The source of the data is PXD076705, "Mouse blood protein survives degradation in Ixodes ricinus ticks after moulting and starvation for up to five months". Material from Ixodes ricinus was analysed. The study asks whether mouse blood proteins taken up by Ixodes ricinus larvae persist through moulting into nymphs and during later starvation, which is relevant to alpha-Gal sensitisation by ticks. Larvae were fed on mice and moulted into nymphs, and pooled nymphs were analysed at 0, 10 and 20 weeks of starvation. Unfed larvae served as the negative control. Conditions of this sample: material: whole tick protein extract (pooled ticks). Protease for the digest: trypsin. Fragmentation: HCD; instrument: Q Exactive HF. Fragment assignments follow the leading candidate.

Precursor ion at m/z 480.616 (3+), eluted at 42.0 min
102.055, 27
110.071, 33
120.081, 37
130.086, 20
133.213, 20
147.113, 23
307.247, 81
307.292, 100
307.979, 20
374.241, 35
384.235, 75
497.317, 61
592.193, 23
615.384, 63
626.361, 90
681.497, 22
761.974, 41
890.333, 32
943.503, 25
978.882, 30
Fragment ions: y1 (147.113); y3 (374.241); y5 (615.384); y8 (943.503); b3 (384.235); b4 (497.317); b5 (626.361); y1-NH3 (130.086); imm(E) (102.055)
Candidate: RNLLEAQLQNLK
Certainty: firm, 99%
Also possible: none
Mods: none; Chemical formula: C62H110N20O19; Calculated mass: 1438.8256 Da; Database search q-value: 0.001; Protein match: Putative conserved secreted protein (A0A147BHU6); Residues: 108-119; Species: Ixodes ricinus; Neutral mass: 1438.826 Da; Order taken from the database: R1-L3, A6-Q7, L8-Q9, N10-L11